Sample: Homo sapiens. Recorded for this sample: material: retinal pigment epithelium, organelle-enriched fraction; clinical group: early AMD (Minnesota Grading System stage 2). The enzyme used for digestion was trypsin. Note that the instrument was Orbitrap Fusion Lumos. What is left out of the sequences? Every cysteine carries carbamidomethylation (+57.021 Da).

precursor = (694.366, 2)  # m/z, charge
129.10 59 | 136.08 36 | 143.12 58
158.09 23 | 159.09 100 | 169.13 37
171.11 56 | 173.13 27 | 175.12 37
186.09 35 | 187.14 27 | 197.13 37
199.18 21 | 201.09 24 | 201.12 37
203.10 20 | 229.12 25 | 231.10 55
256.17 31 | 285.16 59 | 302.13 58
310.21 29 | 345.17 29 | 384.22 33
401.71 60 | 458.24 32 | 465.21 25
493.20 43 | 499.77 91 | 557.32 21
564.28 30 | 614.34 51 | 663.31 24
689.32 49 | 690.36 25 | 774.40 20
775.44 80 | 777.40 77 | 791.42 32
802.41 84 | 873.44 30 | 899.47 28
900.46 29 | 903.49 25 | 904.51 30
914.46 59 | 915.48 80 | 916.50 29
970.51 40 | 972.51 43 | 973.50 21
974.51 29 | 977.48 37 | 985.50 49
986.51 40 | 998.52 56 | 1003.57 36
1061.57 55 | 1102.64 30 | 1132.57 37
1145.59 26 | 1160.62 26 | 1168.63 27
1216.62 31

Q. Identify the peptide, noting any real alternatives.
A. GVVFAHYGPVWR
Posterior probability: 99%

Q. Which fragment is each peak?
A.
129.10: a2+
136.08: Y immonium
158.09: y1-NH3+
159.09: W immonium
175.12: y1+
256.17: b3+
557.32: y4+
614.34: y5+
774.40: b7+
777.40: y6+
914.46: y7+
985.50: y8+
1132.57: y9+

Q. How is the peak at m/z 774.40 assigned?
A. m/z 774.40, ion b7+, the first 7 residues (GVVFAHY), charge 1+.